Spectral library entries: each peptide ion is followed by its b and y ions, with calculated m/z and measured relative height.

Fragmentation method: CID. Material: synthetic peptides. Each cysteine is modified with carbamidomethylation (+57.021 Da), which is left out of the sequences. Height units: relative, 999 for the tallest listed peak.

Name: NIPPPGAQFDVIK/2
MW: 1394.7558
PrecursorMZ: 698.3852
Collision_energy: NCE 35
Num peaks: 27
228.1343 4 b2
260.1969 1 y2
325.1870 4 b3
359.2653 2 y3
375.2133 1 y6^2
422.2398 1 b4
439.2425 2 y8^2
474.2922 3 y4
487.7689 4 y9^2
519.2925 1 b5
536.2953 2 y10^2
576.3140 3 b6
584.8217 999 y11^2
621.3607 2 y5
641.3637 11 y12^2
647.3511 5 b7
749.4192 1 y6
775.4097 2 b8
820.4564 1 y7
877.4778 2 y8
922.4781 2 b9
974.5306 3 y9
1037.5051 1 b10
1071.5834 17 y10
1136.5735 2 b11
1168.6361 50 y11
1249.6576 3 b12

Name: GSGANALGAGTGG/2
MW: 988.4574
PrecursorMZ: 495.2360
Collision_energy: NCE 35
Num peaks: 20
145.0608 3 b2
202.0822 10 b3
234.1084 34 y3
273.1194 122 b4
291.1299 151 y4
362.1670 84 y5
387.1623 120 b5
419.1885 999 y6
458.1994 437 b6
532.2725 618 y7
571.2834 348 b7
603.3097 239 y8
628.3049 82 b8
699.3420 259 b9
717.3526 123 y9
756.3635 145 b10
788.3897 18 y10
845.4112 6 y11
857.4112 139 b11
914.4326 5 b12

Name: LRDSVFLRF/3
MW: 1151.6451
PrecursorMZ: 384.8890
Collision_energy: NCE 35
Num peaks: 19
135.5999 1 b2^2
166.0863 19 y1
218.1394 26 y3^2
236.6293 12 b4^2
270.1924 11 b2
286.1635 429 b5^2
291.6736 999 y4^2
322.1874 59 y2
341.2078 17 y5^2
359.6978 229 b6^2
385.2194 4 b3
416.2398 42 b7^2
435.2714 355 y3
472.2514 84 b4
494.2903 84 b8^2
571.3198 489 b5
582.3398 838 y4
681.4083 2 y5
718.3882 17 b6

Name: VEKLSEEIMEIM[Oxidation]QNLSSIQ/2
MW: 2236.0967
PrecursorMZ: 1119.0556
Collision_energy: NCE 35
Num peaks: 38
347.1925 7 y3
357.2133 17 b3
434.2245 44 y4
470.2973 44 b4
530.2732 9 b9^2
547.3086 34 y5
557.3293 38 b5
651.3365 17 b11^2
661.3515 61 y6
686.3719 94 b6
788.8835 19 b13^2
789.4101 108 y7
815.4146 149 b7
845.9050 38 b14^2
902.4470 86 b15^2
928.4986 414 b8
936.4455 710 y8
945.9630 51 b16^2
989.4790 208 b17^2
1005.0001 98 y17^2
1049.5295 335 y9
1059.5391 462 b9
1069.5214 30 y18^2
1178.5721 150 y10
1188.5817 486 b10
1301.6658 999 b11
1309.6127 277 y11
1422.6967 80 y12
1448.7012 183 b12
1551.7393 42 y13
1576.7598 106 b13
1680.7819 25 y14
1690.8026 45 b14
1767.8140 39 y15
1803.8867 99 b15
1880.8979 26 y16
1890.9187 48 b16
1977.9508 21 b17

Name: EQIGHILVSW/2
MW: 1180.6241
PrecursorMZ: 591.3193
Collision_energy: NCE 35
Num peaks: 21
205.0972 502 y1
258.1085 26 b2
283.1401 3 b5^2
292.1292 999 y2
371.1925 20 b3
391.1976 248 y3
396.2242 22 b7^2
406.2267 7 y7^2
462.7687 38 y8^2
489.2744 280 b9^2
504.2816 99 y4
565.2729 92 b5
617.3657 27 y5
678.3569 43 b6
754.4246 9 y6
791.4410 225 b7
811.4461 46 y7
890.5094 606 b8
924.5302 82 y8
977.5414 529 b9
1052.5887 41 y9

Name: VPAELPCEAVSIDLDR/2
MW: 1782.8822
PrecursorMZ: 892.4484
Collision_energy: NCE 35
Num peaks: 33
268.1656 5 b3
290.1459 1 y2
397.2082 48 b4
403.2299 34 y3
510.2922 125 b5
518.2569 62 y4
589.2795 6 y10^2
607.3450 6 b6
631.3409 20 y5
637.8059 71 y11^2
694.3480 33 y12^2
718.3730 145 y6
758.8692 2 y13^2
767.3756 10 b7
794.3878 5 y14^2
817.4414 65 y7
842.9142 153 y15^2
888.4785 2 y8
896.4182 1 b8
967.4553 46 b9
1017.5211 31 y9
1066.5238 76 b10
1153.5558 9 b11
1177.5518 31 y10
1266.6399 21 b12
1274.6045 999 y11
1381.6667 36 b13
1387.6886 98 y12
1494.7509 3 b14
1516.7312 30 y13
1587.7683 37 y14
1609.7778 23 b15
1684.8210 2 y15

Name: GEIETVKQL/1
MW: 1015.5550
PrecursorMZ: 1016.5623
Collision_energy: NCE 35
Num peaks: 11
300.1554 17 b3
388.2554 212 y3
429.1980 39 b4
487.3239 47 y4
530.2457 50 b5
588.3715 76 y5
629.3141 293 b6
717.4141 54 y6
757.4091 48 b7
830.4982 139 y7
885.4677 999 b8

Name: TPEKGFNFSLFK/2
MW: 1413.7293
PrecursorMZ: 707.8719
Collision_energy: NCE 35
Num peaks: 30
199.1077 12 b2
294.1812 121 y2
328.1503 82 b3
378.2080 1 y6^2
387.6927 4 b7^2
407.2653 38 y3
456.2453 126 b4
461.2269 5 b8^2
480.2529 2 y8^2
494.2973 107 y4
504.7429 8 b9^2
513.2667 46 b5
544.3004 227 y9^2
561.2849 23 b10^2
608.8217 268 y10^2
634.8192 20 b11^2
641.3657 76 y5
657.3481 501 y11^2
660.3351 56 b6
755.4086 117 y6
774.3781 46 b7
902.4771 154 y7
921.4465 61 b8
959.4985 999 y8
1008.4785 42 b9
1087.5935 336 y9
1121.5626 170 b10
1216.6361 108 y10
1268.6310 130 b11
1313.6888 4 y11

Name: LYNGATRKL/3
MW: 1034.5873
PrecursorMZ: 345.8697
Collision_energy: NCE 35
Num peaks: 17
132.1019 10 y1
259.1765 2 y4^2
260.1969 3 y2
277.1547 88 b2
294.6950 4 y5^2
323.2057 56 y6^2
380.2272 881 y7^2
388.7061 7 b7^2
391.1976 6 b3
416.2980 2 y3
448.2191 4 b4
452.7536 110 b8^2
461.7589 999 y8^2
517.3456 20 y4
519.2562 3 b5
588.3828 5 y5
645.4042 8 y6

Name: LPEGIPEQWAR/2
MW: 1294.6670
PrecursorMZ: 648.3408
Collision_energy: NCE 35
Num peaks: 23
211.1441 22 b2
246.1561 6 y2
340.1867 29 b3
345.1719 2 y5^2
393.6983 33 y6^2
397.2082 127 b4
432.2354 17 y3
450.2403 7 y7^2
510.2922 263 b5
543.2723 11 y9^2
560.2939 33 y4
591.7988 332 y10^2
607.3450 10 b6
689.3365 16 y5
736.3876 17 b7
786.3893 999 y6
864.4462 12 b8
899.4734 31 y7
956.4948 103 y8
1050.5255 16 b9
1085.5375 71 y9
1121.5626 7 b10
1182.5902 8 y10

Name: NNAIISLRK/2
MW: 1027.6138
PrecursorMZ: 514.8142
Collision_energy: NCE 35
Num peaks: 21
147.1128 6 y1
229.0931 338 b2
252.1686 1 y4^2
300.1302 747 b3
303.2139 47 y2
308.7107 10 y5^2
365.2527 14 y6^2
400.7713 84 y7^2
413.2143 243 b4
416.2980 62 y3
441.7614 37 b8^2
457.7927 173 y8^2
503.3300 425 y4
526.2984 33 b5
613.3304 15 b6
616.4141 999 y5
726.4145 5 b7
729.4981 619 y6
800.5353 301 y7
882.5156 94 b8
914.5782 4 y8

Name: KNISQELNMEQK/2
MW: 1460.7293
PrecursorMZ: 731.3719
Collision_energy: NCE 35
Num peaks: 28
243.1452 44 b2
275.1714 158 y2
356.2292 139 b3
404.2140 82 y3
407.2269 33 b7^2
443.2613 80 b4
446.2157 10 y7^2
464.2484 44 b8^2
510.2449 20 y8^2
529.7686 29 b9^2
535.2545 246 y4
571.3198 118 b5
594.2899 47 b10^2
610.3030 12 y10^2
649.2974 441 y5
667.3245 90 y11^2
700.3624 201 b6
762.3815 363 y6
813.4465 289 b7
891.4241 448 y7
927.4894 223 b8
1019.4826 189 y8
1058.5299 209 b9
1106.5146 999 y9
1187.5725 713 b10
1219.5988 446 y10
1315.6311 209 b11
1333.6416 786 y11

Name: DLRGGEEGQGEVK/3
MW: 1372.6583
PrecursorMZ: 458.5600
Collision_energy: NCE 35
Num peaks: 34
147.1128 97 y1
229.1183 105 b2
246.1812 312 y2
250.1348 12 b5^2
280.6556 112 y5^2
309.1663 365 y6^2
314.6561 320 b6^2
373.6876 164 y7^2
375.2238 65 y3
379.1774 890 b7^2
385.2194 131 b3
407.6881 549 b8^2
432.2453 999 y4
438.2089 49 y8^2
442.2408 35 b4
466.7196 323 y9^2
471.7174 371 b9^2
495.2303 35 y10^2
499.2623 66 b5
500.2281 82 b10^2
560.3038 448 y5
564.7495 360 b11^2
573.2809 492 y11^2
614.2836 397 b12^2
617.3253 886 y6
628.3049 444 b6
746.3679 182 y7
757.3475 391 b7
814.3690 72 b8
875.4105 2 y8
932.4319 3 y9
942.4276 7 b9
989.4534 2 y10
1128.4916 5 b11